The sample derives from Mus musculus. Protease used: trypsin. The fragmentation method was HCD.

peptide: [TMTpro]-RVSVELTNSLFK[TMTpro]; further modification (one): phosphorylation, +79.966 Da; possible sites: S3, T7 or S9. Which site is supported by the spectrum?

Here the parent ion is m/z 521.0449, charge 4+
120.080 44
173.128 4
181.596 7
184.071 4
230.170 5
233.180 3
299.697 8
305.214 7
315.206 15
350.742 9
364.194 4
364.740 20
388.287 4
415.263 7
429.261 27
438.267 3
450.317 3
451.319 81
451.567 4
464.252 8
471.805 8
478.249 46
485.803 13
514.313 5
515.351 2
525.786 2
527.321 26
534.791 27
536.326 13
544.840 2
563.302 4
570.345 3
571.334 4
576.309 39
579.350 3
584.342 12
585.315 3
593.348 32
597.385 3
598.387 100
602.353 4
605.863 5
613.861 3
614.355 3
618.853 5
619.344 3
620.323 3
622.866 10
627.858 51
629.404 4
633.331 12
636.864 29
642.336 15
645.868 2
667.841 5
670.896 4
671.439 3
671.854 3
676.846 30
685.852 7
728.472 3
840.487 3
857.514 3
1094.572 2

The modification is located at S3, i.e. [TMTpro]-RVS[Phospho]VELTNSLFK[TMTpro]. The assignment to S3 agrees with b3²⁺ at 364.194, b5²⁺ at 478.249 and b6²⁺ at 534.791, while the assignment to T7 does not. Placement on S3 fits b5²⁺ at 478.249, b6²⁺ at 534.791 and b8²⁺ at 642.336; placement on S9 does not.

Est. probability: 99%
Assignments: 120.080 -> imm(F) | 299.697 -> y2²⁺ | 305.214 -> whole tag | 315.206 -> b3-H3PO4²⁺ | 364.194 -> b3²⁺ | 364.740 -> b4-H3PO4²⁺ | 429.261 -> b5-H3PO4²⁺ | 451.319 -> y1 | 478.249 -> b5²⁺ | 485.803 -> b6-H3PO4²⁺ | 525.786 -> b6-H2O²⁺ | 534.791 -> b6²⁺ | 536.326 -> b7-H3PO4²⁺ | 576.309 -> b7-H2O²⁺ | 585.315 -> b7²⁺ | 593.348 -> b8-H3PO4²⁺ | 598.387 -> y2 | 629.404 -> b3-H3PO4 | 633.331 -> b8-H2O²⁺ | 636.864 -> b9-H3PO4²⁺ | 642.336 -> b8²⁺ | 676.846 -> b9-H2O²⁺ | 685.852 -> b9²⁺ | 728.472 -> b4-H3PO4 | 857.514 -> b5-H3PO4